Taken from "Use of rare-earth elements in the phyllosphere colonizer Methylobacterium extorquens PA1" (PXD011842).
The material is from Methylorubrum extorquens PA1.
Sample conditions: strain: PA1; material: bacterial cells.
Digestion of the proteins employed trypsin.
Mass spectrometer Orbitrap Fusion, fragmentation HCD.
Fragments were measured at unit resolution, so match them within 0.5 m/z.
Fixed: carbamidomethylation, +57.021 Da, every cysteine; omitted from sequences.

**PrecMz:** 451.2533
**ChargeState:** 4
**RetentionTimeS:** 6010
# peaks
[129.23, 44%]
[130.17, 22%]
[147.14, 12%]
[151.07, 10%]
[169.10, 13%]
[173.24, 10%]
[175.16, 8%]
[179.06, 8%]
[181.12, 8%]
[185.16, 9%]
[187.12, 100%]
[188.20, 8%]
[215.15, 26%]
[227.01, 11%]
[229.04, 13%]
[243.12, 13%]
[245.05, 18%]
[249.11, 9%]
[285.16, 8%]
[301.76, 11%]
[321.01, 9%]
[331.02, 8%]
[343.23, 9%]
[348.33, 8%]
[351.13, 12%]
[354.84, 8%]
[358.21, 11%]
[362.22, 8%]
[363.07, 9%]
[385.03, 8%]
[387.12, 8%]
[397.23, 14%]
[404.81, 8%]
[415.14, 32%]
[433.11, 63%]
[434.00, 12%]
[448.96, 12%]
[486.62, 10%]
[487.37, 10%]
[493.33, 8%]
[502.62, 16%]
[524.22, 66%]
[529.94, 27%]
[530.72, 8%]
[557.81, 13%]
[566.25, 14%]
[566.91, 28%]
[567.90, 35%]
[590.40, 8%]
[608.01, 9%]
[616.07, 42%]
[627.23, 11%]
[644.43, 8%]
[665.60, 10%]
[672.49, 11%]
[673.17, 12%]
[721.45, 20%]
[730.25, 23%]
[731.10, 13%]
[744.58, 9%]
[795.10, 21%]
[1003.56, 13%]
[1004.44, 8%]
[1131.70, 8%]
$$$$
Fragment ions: y1-H2O at 129.23, y1 at 147.14, a2 at 187.12, b2 at 215.15, y2-NH3 at 243.12, b8-H2O²⁺ or y11³⁺ at 448.96, y8²⁺ at 502.62, y13-H2O³⁺ at 524.22, y9²⁺ at 566.25, y14³⁺ at 567.90, y10²⁺ at 616.07, y5 at 644.43, y11²⁺ at 672.49, y12²⁺ at 730.25, y8 at 1003.56, y8 iso1 at 1004.44, y9 at 1131.70
Suggested sequence: TLEDLVKDMLRPMLK
Estimated confidence: 99%
Mods: none
Molecular formula: C79H140N20O23S2
Calculated monoisotopic mass: 1800.9842 Da
Error: -0.0 ppm
Matched intensity: 43%
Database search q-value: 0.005
Precursor neutral mass: 1800.984 Da
Residues whose order the peaks leave open: D8-L10, R11-L14